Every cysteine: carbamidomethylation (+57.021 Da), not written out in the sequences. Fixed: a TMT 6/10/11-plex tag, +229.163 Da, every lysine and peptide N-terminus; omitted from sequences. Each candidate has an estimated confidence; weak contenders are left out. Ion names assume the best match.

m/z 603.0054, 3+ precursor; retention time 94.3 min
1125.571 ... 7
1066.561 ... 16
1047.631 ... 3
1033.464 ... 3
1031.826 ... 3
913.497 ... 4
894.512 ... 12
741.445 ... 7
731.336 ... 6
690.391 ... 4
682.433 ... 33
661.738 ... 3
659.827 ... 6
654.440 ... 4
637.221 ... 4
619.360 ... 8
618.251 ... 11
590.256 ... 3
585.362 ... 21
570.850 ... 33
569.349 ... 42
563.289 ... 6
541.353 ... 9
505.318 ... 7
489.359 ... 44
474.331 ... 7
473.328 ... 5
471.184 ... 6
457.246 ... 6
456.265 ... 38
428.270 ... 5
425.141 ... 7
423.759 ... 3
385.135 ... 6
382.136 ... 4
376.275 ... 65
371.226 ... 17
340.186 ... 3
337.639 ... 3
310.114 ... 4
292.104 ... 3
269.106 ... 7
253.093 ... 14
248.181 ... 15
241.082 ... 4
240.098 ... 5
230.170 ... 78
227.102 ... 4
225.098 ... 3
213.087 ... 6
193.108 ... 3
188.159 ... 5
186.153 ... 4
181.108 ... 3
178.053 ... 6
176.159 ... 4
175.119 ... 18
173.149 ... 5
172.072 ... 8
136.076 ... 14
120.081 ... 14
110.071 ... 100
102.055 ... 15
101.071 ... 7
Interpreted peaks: 102.055 E immonium | 110.071 H immonium | 213.087 internal PD | 225.098 internal DH-CO | 230.170 intact tag | 253.093 internal DH | 310.114 internal GDH | 371.226 y4(2+) | 376.275 y1 | 385.135 internal PDGD | 425.141 internal DGDH | 428.270 a2 | 456.265 b2 | 457.246 y6(2+) | 489.359 y2 | 541.353 a3 | 563.289 y8(2+) | 569.349 b3 | 637.221 internal PDGDHD | 654.440 a4 | 659.827 b10(2+) | 682.433 b4 | 741.445 y4 | 894.512 b6 | 913.497 y6 | 1066.561 b8 | 1125.571 y8
Proposed peptide: PEILPDGDHDLK
ID confidence: 99%
Modifications: only the fixed ones | Molecular formula: C75[13C]8H133N17[15N]2O25 | Calculated monoisotopic mass: 1805.9929 Da | Error: +0.8 ppm | Intensity explained: 68% | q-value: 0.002 | Peptide ends: one end was not made by the enzyme | Order taken from the database: P1-E2, P5-D6, G7-D8, H9-D10

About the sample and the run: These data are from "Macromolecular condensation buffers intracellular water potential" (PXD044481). The sample under study is from Mus musculus. The sample: material: primary lung fibroblasts; tmt channels: control, hypoosmotic, hyperosmotic, low temperature, high temperature (duplicates) mixed in one run. Digestion: trypsin. Tandem mass spectra were obtained on Q Exactive by means of HCD fragmentation.